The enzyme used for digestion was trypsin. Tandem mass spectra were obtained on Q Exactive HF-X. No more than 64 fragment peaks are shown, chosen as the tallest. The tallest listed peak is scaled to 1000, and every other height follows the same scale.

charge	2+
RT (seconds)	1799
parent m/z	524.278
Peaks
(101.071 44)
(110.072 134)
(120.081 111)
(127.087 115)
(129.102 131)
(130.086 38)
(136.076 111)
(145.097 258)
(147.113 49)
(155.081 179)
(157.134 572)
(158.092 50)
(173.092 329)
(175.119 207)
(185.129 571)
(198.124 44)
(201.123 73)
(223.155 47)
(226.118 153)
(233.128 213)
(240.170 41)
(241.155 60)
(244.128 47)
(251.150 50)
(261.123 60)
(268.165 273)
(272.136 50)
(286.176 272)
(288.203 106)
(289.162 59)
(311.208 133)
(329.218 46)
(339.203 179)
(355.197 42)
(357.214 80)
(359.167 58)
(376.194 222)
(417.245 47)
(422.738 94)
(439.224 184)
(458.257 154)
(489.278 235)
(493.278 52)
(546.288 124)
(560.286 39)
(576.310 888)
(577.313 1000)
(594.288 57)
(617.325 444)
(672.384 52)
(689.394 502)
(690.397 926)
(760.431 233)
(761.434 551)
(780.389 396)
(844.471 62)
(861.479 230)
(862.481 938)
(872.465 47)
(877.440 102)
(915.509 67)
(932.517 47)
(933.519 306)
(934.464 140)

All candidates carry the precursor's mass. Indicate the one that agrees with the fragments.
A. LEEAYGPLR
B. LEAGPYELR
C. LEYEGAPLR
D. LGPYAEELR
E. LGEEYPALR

Select D (LGPYAEELR). b and y ion matches: 3 for A, 4 for B, 3 for C, 10 for D and 5 for E.

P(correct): 99%
Assigned peaks: {"immonium Y": 136.076, "y1-NH3": 158.092, "y1": 175.119, "a3": 240.170, "b3": 268.165, "y2": 288.203, "y3": 417.245, "y7^2+": 439.224, "y4": 546.288, "y5": 617.325, "y6": 780.389, "y7": 877.440, "y8": 934.464}
Probably co-isolated: LATALSLSNR/2 at m/z 523.30, with b2 185.129, b3 286.176, y2 289.162, b4 357.214, y3 376.194, y4 489.278, y5 576.310, y6 689.394, y7 760.431, y8 861.479, y9 932.517